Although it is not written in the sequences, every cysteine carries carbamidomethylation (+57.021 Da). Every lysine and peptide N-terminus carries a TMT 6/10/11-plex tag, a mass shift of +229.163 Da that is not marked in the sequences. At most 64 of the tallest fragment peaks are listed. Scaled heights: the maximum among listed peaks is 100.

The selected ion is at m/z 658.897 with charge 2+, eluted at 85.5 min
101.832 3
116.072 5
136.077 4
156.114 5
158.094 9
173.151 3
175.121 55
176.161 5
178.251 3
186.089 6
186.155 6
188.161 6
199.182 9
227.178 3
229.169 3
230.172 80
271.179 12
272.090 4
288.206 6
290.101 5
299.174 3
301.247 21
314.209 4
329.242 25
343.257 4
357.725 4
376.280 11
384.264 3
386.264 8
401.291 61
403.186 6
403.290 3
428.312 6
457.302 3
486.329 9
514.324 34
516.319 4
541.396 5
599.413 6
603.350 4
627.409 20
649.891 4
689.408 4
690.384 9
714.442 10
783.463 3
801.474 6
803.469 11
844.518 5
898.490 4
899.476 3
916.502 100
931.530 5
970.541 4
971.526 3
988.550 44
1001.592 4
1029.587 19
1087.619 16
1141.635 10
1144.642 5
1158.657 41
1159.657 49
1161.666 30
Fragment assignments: 175.121 y1 +R; 288.206 y2 +I; 401.291 y3 +L; 516.319 y4 +D; 603.350 y5 +S; 690.384 y6 +S; 803.469 y7 +L; 931.530 y8 +Q; 988.550 y9 +G; 329.242 b1 +V; 386.264 b2 +G; 514.324 b3 +Q; 627.409 b4 +L; 714.442 b5 +S; 801.474 b6 +S; 916.502 b7 +D; 1029.587 b8 +L; 158.094 y1-NH3; 271.179 y2-NH3; 384.264 y3-NH3; 970.541 y9-H2O; 971.526 y9-NH3; 783.463 b6-H2O; 898.490 b7-H2O; 899.476 b7-NH3; 301.247 a1; 486.329 a3; 599.413 a4; 1001.592 a8; 649.891 precursor-H2O++; 186.089 int(GQ); 199.182 int(LI-CO); 227.178 int(LI); 272.090 int(SSD-H2O); 290.101 int(SSD); 299.174 int(GQL); 403.186 int(LSSD); 230.172 intact tag
Best candidate: VGQLSSDLIR, probability 99%
Modifications: only the fixed ones
Chemical formula: C54[13C]4H102N15[15N]O18
Calculated monoisotopic mass: 1315.7663 Da
Intensity explained: 72%
Bond coverage: 9 of 9
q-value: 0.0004
Organism: Desulfitobacterium hafniense
Measured neutral mass: 1315.779 Da
Order not fixed by the main ion series: none

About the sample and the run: Material from Desulfitobacterium hafniense DCB-2 was analysed. Recorded for this sample: strain: DCB-2; material: cells; extract: OFF-Gel peptide fraction; fraction: 06. The digesting enzyme was trypsin. Recorded with HCD fragmentation (instrument: Orbitrap Fusion Lumos).